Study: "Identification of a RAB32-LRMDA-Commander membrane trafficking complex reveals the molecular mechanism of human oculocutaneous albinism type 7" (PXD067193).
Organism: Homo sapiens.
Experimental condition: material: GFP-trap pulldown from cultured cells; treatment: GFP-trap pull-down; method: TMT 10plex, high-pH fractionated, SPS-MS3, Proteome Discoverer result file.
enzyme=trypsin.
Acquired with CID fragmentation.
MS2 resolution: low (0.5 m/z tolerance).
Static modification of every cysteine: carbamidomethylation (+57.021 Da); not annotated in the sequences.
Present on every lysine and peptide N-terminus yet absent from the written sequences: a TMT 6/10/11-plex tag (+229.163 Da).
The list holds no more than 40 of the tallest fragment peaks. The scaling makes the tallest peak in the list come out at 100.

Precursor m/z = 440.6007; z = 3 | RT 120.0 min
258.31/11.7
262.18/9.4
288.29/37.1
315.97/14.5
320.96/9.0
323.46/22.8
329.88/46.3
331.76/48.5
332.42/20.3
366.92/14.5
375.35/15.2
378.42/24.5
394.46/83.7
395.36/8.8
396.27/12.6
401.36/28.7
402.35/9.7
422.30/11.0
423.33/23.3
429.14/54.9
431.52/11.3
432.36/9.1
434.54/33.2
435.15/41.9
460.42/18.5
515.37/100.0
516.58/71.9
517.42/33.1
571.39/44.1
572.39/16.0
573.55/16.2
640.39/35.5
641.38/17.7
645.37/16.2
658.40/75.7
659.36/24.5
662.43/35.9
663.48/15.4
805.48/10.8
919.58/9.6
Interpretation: LDISFNLLR
Confidence: confident, 99%
Also possible: nothing close
Formula: C58[13C]4H103N14[15N]O16
Monoisotopic mass: 1318.7812 Da
Precursor error: -0.7 ppm
From protein: Protein phosphatase 1 regulatory subunit 7 (PPP1R7, Q15435)
Organism: Homo sapiens
Termini: one end was not made by the enzyme
Ion assignments: y(4)^2 (258.31); y(2) (288.29); b(4)-H2O^2 (320.96); b(4)^2 (329.88); y(5)^2 (331.76); y(6)^2 (375.35); b(5)-H2O^2 (394.46); y(3) (401.36); y(3) isotope (402.35); parent-H2O^3 (434.54); b(6)^2 (460.42); y(4) (515.37); b(3) (571.39); b(3) isotope (572.39); b(8)^2 (573.55); y(5)-NH3 (645.37); b(4) (658.40); b(4) isotope (659.36); y(5) (662.43); y(5) isotope (663.48); b(5) (805.48); b(6) (919.58)